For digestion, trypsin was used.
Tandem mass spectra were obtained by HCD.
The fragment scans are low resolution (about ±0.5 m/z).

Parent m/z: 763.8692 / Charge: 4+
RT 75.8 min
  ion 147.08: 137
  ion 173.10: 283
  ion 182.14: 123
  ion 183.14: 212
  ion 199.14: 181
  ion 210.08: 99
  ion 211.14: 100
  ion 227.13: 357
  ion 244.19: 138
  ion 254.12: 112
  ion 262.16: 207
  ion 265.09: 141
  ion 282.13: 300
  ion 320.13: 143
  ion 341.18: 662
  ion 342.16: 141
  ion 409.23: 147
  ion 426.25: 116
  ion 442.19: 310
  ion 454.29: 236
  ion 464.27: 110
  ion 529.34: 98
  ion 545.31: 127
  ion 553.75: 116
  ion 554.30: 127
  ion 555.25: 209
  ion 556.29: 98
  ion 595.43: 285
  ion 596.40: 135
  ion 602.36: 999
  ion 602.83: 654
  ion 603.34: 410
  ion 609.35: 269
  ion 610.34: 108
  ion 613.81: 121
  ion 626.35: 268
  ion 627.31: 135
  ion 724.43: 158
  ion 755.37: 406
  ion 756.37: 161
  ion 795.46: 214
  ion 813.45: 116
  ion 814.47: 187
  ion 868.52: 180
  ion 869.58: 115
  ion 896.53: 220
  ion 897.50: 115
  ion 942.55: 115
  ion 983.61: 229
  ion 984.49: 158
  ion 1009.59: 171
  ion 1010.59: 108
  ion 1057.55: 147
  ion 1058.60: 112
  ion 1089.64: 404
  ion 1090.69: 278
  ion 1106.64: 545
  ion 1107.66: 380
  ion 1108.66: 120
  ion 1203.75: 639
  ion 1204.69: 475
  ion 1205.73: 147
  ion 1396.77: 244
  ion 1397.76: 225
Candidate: SH[Carbamidomethyl]C[Carbamidomethyl]IAEIDKDAVPENLPPLTADFAEDK
Assignment confidence: 45%
Close rivals: [Carbamidomethyl]-SHC[Carbamidomethyl]IAEIDKDAVPENLPPLTADFAEDK (30%)
Fragment ions for the first candidate:
  ion 147.08: 137 [y1]
  ion 173.10: 283 [?]
  ion 182.14: 123 [?]
  ion 183.14: 212 [?]
  ion 199.14: 181 [?]
  ion 210.08: 99 [?]
  ion 211.14: 100 [?]
  ion 227.13: 357 [?]
  ion 244.19: 138 [y2-H2O]
  ion 254.12: 112 [a2]
  ion 262.16: 207 [y2]
  ion 265.09: 141 [?]
  ion 282.13: 300 [b2]
  ion 320.13: 143 [?]
  ion 341.18: 662 [?]
  ion 342.16: 141 [?]
  ion 409.23: 147 [?]
  ion 426.25: 116 [?]
  ion 442.19: 310 [b3]
  ion 454.29: 236 [?]
  ion 464.27: 110 [?]
  ion 529.34: 98 [?]
  ion 545.31: 127 [?]
  ion 553.75: 116 [?]
  ion 554.30: 127 [?]
  ion 555.25: 209 [b4]
  ion 556.29: 98 [b4 isotope]
  ion 595.43: 285 [?]
  ion 596.40: 135 [?]
  ion 602.36: 999 [y11 2+]
  ion 602.83: 654 [?]
  ion 603.34: 410 [?]
  ion 609.35: 269 [y5]
  ion 610.34: 108 [y5 isotope]
  ion 613.81: 121 [b10 2+]
  ion 626.35: 268 [b5]
  ion 627.31: 135 [b5 isotope]
  ion 724.43: 158 [y6]
  ion 755.37: 406 [b6]
  ion 756.37: 161 [b6 isotope]
  ion 795.46: 214 [y7]
  ion 813.45: 116 [?]
  ion 814.47: 187 [?]
  ion 868.52: 180 [b7]
  ion 869.58: 115 [b7 isotope]
  ion 896.53: 220 [y8]
  ion 897.50: 115 [y8 isotope]
  ion 942.55: 115 [?]
  ion 983.61: 229 [b8]
  ion 984.49: 158 [b8 isotope]
  ion 1009.59: 171 [y9]
  ion 1010.59: 108 [y9 isotope]
  ion 1057.55: 147 [?]
  ion 1058.60: 112 [?]
  ion 1089.64: 404 [y10-NH3]
  ion 1090.69: 278 [y10-NH3 isotope]
  ion 1106.64: 545 [y10]
  ion 1107.66: 380 [y10 isotope]
  ion 1108.66: 120 [?]
  ion 1203.75: 639 [y11]
  ion 1204.69: 475 [y11 isotope]
  ion 1205.73: 147 [?]
  ion 1396.77: 244 [b12]
  ion 1397.76: 225 [b12 isotope]